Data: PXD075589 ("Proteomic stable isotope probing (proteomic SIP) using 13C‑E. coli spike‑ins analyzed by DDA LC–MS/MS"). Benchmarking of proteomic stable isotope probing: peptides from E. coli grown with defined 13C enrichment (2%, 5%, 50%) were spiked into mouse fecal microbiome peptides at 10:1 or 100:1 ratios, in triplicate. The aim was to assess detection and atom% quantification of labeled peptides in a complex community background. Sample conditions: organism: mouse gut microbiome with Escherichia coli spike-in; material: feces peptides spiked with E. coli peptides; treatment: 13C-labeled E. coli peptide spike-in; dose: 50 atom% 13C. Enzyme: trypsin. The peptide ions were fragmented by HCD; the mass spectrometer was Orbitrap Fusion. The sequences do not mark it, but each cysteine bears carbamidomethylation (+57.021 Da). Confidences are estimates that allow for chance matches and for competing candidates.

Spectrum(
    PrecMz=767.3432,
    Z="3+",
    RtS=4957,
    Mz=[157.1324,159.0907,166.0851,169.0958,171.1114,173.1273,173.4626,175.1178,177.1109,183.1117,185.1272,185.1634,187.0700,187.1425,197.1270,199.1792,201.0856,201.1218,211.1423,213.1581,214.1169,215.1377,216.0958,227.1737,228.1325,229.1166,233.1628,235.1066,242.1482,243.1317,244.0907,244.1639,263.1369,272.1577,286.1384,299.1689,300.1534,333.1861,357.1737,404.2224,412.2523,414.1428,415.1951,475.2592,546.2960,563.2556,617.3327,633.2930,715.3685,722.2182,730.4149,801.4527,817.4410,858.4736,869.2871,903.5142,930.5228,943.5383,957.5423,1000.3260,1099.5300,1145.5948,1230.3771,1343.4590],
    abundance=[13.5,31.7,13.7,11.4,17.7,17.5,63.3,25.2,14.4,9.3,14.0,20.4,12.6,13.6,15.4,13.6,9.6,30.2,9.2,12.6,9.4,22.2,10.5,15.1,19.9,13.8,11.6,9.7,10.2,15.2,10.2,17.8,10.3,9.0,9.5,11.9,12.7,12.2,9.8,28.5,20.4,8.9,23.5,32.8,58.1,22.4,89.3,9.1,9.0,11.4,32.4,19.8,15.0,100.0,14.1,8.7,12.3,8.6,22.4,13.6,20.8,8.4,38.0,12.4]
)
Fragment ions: y1 +R = 175.1178, y3 +AS = 333.1861, y4 +A = 404.2224, y5 +A = 475.2592, y6 +A = 546.2960, y7 +A = 617.3327, y8 +I = 730.4149, y9 +A = 801.4527, y10 +G = 858.4736, y11 +V = 957.5423, b6 = 722.2182, b7 +F = 869.2871, b8 +M = 1000.3260, b10 +DD = 1230.3771, b11 +L = 1343.4590, int. AI-CO = 157.1324, int. AI = 185.1272, int. LV-CO = 185.1634, int. DL-CO = 201.1218, int. LV = 213.1581, int. AAA = 214.1169, int. VGA = 228.1325, int. DL = 229.1166, int. GAI = 242.1482
Candidate: DGCCQTFMDDLVGAIAAAAASR
P(correct): 0.99
Alternatives: none found
Mods: only the fixed ones
Formula: C93H150N28O34S3
Calculated mass: 2299.0031 Da
Precursor mass error: +2.0 ppm
Backbone bonds with an ion: 14 of 21
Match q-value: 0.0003
Precursor neutral mass: 2299.008 Da
Order not shown by the fragments: D1-T6, A20-S21